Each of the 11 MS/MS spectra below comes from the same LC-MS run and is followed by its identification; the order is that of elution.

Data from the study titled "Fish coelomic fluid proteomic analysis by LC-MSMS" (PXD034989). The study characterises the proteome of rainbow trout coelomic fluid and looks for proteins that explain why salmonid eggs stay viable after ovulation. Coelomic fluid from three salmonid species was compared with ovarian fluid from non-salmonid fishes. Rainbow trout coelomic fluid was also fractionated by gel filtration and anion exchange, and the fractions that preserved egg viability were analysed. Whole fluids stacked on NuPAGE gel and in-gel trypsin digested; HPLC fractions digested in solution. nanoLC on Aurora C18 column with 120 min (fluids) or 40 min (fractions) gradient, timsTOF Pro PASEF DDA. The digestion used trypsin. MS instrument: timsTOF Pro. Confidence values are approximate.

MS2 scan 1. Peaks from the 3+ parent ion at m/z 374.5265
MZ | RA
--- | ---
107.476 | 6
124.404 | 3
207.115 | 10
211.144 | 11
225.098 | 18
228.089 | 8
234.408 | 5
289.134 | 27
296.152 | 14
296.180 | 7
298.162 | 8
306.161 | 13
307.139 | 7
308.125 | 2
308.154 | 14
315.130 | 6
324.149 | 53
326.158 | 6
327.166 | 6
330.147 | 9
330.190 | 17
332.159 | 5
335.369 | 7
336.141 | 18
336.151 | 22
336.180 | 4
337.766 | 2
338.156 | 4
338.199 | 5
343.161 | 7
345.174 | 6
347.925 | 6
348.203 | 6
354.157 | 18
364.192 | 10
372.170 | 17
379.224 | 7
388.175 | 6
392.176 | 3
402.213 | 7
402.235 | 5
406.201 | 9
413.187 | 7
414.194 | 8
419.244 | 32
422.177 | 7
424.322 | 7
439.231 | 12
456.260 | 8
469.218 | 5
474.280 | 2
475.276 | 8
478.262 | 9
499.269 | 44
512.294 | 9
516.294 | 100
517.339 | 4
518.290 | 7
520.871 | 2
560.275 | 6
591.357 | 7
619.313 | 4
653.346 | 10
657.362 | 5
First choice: HSFPHPIMR
Confidence: secure
Matched intensity: 44%
What each peak is: 516.294 = y4, 499.269 = y4-NH3, 419.244 = y3, 289.134 = y2-NH3, 225.098 = b2, 354.157 = b3-H2O, 372.170 = b3, 306.161 = y2, 211.144 = int(PI), 653.346 = y5, 343.161 = b6-H2O 2+, 402.213 = y3-NH3, 348.203 = int(HPI), 469.218 = b4, 332.159 = int(SFP)

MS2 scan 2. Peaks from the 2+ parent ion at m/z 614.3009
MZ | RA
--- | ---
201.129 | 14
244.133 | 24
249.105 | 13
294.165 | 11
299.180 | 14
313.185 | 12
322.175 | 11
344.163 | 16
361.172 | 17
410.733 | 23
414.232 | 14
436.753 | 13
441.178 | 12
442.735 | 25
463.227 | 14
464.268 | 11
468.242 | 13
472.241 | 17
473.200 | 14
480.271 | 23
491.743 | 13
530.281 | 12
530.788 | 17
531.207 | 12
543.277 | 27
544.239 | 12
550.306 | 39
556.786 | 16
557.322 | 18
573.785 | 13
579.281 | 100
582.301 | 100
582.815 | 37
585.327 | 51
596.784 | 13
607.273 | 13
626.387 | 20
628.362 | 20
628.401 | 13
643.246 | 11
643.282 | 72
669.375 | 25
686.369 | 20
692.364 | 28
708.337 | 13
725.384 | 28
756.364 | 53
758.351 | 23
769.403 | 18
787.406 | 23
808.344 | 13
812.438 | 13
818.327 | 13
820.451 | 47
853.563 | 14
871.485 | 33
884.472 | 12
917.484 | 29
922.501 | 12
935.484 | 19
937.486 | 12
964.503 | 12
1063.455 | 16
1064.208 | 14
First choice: DLDKLTTM(ox)M(ox)K
Confidence: secure
Matched intensity: 41%
What each peak is: 582.301 = precursor-CH4SO 2+, 579.281 = y5-CH4SO, 643.282 = y5, 756.364 = y6, 585.327 = b5, 692.364 = y6-CH4SO, 442.735 = y7 2+, 787.406 = b7, 410.733 = y7-CH4SO 2+, 686.369 = b6, 935.484 = y8-CH4SO, 769.403 = b7-H2O, 472.241 = b4, 556.786 = y9 2+, 441.178 = y3, 884.472 = y7

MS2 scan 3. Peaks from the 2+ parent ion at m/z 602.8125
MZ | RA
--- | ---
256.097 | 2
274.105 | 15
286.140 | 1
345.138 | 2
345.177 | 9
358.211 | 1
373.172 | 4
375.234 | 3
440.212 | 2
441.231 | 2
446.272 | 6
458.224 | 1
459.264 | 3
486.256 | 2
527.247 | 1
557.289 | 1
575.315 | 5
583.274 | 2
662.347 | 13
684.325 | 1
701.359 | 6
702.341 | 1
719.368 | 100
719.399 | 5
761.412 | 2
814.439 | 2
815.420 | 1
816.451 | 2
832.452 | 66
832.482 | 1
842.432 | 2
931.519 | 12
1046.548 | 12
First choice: SADVIGSEALSR
Confidence: secure
Matched intensity: 91%
What each peak is: 719.368 = y7, 832.452 = y8, 274.105 = b3, 662.347 = y6, 1046.548 = y10, 931.519 = y9, 345.177 = a4, 701.359 = y7-H2O, 446.272 = y4, 575.315 = y5, 373.172 = b4, 375.234 = y3, 814.439 = y8-H2O, 486.256 = b5, 345.138 = int(GSEA), 702.341 = y7-NH3, 286.140 = int(ADV), 815.420 = y8-NH3, 358.211 = y3-NH3

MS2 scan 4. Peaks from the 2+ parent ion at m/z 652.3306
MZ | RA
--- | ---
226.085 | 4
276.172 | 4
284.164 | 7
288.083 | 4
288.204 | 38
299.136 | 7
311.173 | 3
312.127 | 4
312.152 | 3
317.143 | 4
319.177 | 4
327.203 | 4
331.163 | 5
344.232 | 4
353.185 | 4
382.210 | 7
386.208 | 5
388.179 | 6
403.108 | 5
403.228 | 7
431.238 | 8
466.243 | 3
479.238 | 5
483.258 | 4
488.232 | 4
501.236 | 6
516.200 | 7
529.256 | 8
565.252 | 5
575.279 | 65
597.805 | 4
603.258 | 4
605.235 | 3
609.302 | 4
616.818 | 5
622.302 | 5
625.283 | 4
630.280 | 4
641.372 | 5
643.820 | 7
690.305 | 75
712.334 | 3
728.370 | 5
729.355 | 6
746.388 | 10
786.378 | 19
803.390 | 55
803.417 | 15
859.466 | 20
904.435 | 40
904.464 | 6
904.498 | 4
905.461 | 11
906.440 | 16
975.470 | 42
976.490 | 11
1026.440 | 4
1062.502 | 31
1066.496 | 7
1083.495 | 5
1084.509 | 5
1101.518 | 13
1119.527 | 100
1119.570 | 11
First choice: AIGSATLDGDDIR
Confidence: secure
Matched intensity: 65%
What each peak is: 1119.527 = y11, 690.305 = y6, 575.279 = y5, 803.390 = y7, 975.470 = y9, 904.435 = y8, 288.204 = y2, 1062.502 = y10, 1101.518 = y11-H2O, 643.820 = precursor-NH3 2+, 403.228 = y3, 382.210 = b5-H2O, 501.236 = y4-NH3, 479.238 = y9-H2O 2+, 403.108 = int(DGDD), 386.208 = y3-NH3, 616.818 = y12 2+, 488.232 = y9 2+, 317.143 = int(GSAT), 483.258 = b6-H2O, 288.083 = int(DGD), 311.173 = b4-H2O

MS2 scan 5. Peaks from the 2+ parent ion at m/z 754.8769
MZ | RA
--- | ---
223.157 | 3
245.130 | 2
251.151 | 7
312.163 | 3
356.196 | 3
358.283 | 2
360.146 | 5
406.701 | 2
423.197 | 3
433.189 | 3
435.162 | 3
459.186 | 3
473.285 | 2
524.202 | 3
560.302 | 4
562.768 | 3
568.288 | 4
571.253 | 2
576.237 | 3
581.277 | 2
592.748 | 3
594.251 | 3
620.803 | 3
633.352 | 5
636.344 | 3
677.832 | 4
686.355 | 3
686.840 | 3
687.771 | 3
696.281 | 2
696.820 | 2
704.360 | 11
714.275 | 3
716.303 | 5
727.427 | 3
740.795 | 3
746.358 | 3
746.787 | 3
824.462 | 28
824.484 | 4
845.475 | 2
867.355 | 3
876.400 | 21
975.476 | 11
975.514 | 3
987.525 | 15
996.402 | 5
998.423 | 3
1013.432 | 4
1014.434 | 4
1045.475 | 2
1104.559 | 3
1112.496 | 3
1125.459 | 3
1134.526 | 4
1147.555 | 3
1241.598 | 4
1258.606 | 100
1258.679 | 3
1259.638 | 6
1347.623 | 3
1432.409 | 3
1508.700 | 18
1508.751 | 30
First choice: HLPWVGDGSNAEVK
Confidence: secure
Matched intensity: 52%
What each peak is: 1258.606 = y12, 1508.751 = precursor, 876.400 = y9, 975.476 = y10, 704.360 = y7, 251.151 = b2, 633.352 = b5, 560.302 = y5, 1134.526 = b11, 1241.598 = y12-NH3, 677.832 = y13-NH3 2+, 223.157 = a2, 746.358 = precursor-NH3 2+, 686.355 = y13 2+, 620.803 = y12-H2O 2+, 581.277 = y11 2+, 1045.475 = b10-H2O

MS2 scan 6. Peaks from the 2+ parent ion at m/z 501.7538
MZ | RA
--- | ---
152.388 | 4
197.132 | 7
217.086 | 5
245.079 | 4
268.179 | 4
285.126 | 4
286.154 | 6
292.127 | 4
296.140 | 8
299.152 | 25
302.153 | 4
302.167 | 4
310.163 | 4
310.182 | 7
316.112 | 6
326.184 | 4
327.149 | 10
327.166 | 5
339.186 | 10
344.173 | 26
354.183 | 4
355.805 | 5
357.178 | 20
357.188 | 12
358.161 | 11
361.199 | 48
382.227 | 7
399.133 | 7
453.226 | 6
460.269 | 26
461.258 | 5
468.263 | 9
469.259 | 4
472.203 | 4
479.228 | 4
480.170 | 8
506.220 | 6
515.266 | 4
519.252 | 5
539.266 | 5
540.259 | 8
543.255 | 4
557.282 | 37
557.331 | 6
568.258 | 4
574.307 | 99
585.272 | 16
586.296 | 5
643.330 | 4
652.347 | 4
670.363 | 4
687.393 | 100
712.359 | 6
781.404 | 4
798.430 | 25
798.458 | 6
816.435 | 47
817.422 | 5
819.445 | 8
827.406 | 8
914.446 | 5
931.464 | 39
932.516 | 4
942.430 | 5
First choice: ADELNVWR
Confidence: secure
Matched intensity: 63%
What each peak is: 687.393 = y5, 574.307 = y4, 361.199 = y2, 816.435 = y6, 931.464 = y7, 557.282 = y4-NH3, 344.173 = y2-NH3, 460.269 = y3, 798.430 = y6-H2O, 357.178 = int(ELN), 358.161 = int(DEL), 316.112 = b3, 286.154 = int(VW), 914.446 = y7-NH3, 245.079 = int(DE), 472.203 = int(DELN), 670.363 = y5-NH3

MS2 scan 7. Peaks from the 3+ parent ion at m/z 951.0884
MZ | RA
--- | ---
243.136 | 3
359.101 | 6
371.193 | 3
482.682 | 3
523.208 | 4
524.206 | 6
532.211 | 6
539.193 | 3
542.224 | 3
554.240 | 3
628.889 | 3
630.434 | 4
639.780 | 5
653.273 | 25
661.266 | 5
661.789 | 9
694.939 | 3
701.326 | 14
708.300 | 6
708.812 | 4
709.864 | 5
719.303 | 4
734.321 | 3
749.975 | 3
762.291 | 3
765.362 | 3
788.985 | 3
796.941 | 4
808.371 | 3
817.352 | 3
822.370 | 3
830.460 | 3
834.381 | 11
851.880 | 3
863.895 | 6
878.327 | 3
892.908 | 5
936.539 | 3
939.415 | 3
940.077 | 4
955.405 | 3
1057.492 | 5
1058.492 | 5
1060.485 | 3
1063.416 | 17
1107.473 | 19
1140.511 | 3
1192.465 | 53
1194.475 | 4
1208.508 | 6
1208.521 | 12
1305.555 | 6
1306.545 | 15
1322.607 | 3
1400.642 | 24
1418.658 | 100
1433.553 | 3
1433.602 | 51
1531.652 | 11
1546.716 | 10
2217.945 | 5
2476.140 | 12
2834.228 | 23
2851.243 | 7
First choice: C(cam)SEPC(cam)KDSVEIQPLTGTDC(cam)QDVANK
Confidence: probable
Matched intensity: 68%
What each peak is: 1418.658 = y13, 1192.465 = b10, 1433.602 = b12, 653.273 = b11 2+, 1400.642 = y13-H2O, 1107.473 = y10, 1063.416 = b9, 701.326 = y13-NH3 2+, 1208.521 = y11, 834.381 = y7, 1546.716 = y14, 2851.243 = precursor, 708.300 = b12-H2O 2+, 1305.555 = b11, 863.895 = b15-H2O 2+, 359.101 = b3-H2O, 532.211 = b9 2+, 892.908 = b16-NH3 2+, 523.208 = b9-H2O 2+, 822.370 = b14 2+, 482.682 = b8 2+, 554.240 = y10 2+, 762.291 = b6, 817.352 = y7-NH3, 243.136 = int(EI), 371.193 = int(EIQ)

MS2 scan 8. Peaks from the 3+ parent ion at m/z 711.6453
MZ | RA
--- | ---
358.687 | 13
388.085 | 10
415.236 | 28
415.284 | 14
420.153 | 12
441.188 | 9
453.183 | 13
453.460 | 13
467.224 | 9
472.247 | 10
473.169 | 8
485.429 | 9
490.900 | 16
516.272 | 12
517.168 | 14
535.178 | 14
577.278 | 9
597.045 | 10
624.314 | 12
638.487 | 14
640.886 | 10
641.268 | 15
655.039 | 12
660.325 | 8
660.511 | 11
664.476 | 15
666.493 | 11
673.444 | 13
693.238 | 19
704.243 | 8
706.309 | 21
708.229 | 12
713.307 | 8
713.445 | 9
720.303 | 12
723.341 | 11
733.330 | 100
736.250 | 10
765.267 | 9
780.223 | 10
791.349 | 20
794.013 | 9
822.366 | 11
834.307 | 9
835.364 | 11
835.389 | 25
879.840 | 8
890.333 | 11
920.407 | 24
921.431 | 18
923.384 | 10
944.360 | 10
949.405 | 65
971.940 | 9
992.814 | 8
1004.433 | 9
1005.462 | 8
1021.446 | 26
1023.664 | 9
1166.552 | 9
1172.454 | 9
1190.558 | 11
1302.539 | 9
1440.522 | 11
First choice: KVWDMMETYDTGC(cam)TPGGGK
Confidence: probable
Matched intensity: 37%
What each peak is: 733.330 = y8, 949.405 = y10, 415.236 = y5, 1021.446 = b8, 920.407 = b7, 791.349 = b6, 641.268 = b10-H2O 2+, 516.272 = y6, 420.153 = int(TGC(cam)T), 720.303 = b12-H2O 2+, 944.360 = y17-H2O 2+, 1004.433 = b8-NH3, 660.325 = b5

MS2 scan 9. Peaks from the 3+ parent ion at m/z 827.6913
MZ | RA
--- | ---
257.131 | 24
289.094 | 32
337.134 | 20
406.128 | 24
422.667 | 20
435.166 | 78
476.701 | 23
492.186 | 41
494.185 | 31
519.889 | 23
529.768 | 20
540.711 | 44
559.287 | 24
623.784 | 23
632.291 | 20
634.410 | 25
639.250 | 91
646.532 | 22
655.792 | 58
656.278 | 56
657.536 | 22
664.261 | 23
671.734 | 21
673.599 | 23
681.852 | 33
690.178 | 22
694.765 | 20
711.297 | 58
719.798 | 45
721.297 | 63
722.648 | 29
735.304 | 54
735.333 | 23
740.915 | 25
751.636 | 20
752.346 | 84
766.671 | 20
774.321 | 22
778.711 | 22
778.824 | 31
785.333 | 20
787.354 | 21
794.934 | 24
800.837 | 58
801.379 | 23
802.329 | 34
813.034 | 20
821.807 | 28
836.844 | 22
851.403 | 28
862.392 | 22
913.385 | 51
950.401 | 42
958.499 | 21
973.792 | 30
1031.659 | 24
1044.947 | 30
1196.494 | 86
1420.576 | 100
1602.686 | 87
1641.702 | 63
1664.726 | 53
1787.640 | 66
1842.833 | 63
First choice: ITC(cam)LGM(ox)EEM(ox)VNQYQLFGC(cam)QQ
Confidence: probable
Matched intensity: 28%
What each peak is: 1420.576 = b12-H2O, 639.250 = y5, 1196.494 = b10, 752.346 = y6, 435.166 = y3, 1842.833 = b15, 735.304 = y6-NH3, 950.401 = b8, 492.186 = y4, 406.128 = int(M(ox)EE)

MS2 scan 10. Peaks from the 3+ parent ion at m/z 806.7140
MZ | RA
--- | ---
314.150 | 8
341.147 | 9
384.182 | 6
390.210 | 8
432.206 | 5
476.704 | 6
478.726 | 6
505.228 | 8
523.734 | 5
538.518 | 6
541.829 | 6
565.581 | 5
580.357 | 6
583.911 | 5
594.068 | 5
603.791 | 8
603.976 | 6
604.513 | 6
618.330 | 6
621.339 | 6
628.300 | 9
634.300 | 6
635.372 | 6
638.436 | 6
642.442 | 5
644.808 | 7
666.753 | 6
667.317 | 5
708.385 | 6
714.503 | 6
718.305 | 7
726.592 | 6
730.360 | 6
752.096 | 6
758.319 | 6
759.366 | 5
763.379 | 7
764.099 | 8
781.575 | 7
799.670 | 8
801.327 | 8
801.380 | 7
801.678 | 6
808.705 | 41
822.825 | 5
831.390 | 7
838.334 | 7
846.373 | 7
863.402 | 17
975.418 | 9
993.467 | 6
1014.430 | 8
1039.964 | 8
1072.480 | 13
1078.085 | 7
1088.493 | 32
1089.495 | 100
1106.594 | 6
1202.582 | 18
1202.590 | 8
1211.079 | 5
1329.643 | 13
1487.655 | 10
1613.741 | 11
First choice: GEALTEEMNIQLPENMIDGSAR
Confidence: probable
Matched intensity: 40%
What each peak is: 1089.495 = y10, 1088.493 = b10, 1202.582 = y11, 863.402 = y8, 1329.643 = b12, 1072.480 = y10-NH3, 341.147 = int(PEN), 975.418 = b9, 390.210 = y4, 505.228 = y5, 846.373 = y8-NH3, 618.330 = y6, 432.206 = y8 2+

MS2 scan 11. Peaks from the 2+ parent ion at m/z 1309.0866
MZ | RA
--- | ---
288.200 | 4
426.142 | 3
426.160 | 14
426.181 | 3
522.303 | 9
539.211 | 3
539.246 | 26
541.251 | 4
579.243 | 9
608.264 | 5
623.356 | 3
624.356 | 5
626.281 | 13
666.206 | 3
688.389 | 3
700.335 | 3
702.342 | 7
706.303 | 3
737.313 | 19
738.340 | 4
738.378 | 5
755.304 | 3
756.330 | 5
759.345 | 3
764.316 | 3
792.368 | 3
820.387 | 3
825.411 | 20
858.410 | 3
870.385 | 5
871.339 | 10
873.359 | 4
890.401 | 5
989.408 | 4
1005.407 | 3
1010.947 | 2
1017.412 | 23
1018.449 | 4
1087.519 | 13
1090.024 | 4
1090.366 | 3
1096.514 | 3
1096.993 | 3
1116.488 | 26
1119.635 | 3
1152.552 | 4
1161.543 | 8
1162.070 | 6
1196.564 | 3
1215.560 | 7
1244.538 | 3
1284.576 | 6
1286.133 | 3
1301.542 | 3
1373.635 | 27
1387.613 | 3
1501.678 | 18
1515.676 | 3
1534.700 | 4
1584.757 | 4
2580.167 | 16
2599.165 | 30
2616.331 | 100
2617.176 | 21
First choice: (pyro)-QDAQLSEDFVQGTQDFSDTSFIR
Confidence: secure
Matched intensity: 47%
What each peak is: 1373.635 = y12, 1116.488 = b10, 539.246 = b5, 1017.412 = b9, 2617.176 = precursor, 825.411 = y7, 737.313 = b7-H2O, 1501.678 = y13, 426.160 = b4, 626.281 = b6, 1087.519 = y9, 522.303 = y4, 1215.560 = y10, 608.264 = b6-H2O, 738.378 = y6, 288.200 = y2, 1301.542 = b12, 623.356 = y5, 792.368 = y14-NH3 2+, 1096.514 = y19 2+, 1244.538 = b11